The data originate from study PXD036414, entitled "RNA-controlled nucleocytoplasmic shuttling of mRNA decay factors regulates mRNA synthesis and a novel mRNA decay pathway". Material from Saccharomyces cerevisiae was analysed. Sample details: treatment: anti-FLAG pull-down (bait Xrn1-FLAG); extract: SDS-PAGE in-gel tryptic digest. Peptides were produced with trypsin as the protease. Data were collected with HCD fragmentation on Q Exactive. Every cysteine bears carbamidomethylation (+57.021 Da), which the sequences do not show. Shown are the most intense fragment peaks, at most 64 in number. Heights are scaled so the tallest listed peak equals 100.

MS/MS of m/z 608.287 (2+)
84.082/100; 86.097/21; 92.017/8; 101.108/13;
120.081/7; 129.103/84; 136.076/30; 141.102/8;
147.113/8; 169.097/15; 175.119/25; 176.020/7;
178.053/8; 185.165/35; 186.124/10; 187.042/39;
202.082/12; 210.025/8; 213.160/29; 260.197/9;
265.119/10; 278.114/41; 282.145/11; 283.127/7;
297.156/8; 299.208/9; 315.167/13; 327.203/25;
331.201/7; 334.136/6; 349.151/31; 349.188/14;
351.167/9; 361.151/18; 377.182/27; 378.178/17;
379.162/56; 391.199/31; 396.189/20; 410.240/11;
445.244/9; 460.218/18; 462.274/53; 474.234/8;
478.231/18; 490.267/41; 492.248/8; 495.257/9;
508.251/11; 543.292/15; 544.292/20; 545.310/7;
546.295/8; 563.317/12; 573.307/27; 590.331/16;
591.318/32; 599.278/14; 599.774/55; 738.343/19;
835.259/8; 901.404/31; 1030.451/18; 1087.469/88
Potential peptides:
#1 KGEYETGFER, high, 99%
Modified residues: none
Molecular formula: C53H78N14O19
Matched intensity: 35%
Bond coverage: 6 of 9
Organism: Saccharomyces cerevisiae
Measured neutral mass: 1214.559 Da
Peak assignments:
  175.119 y(1)
  508.251 y(4)
  738.343 y(6)
  901.404 y(7)
  1030.451 y(8)
  1087.469 y(9)
  186.124 b(2)
  315.167 b(3)
  478.231 b(4)
  169.097 b(2)-NH3
  297.156 b(3)-H2O
  460.218 b(4)-H2O
  101.108 a(1)
  599.278 prec-H2O++
  599.774 prec-NH3++
  84.082 Imm-K-NH3
  120.081 Imm-F
  136.076 Imm-Y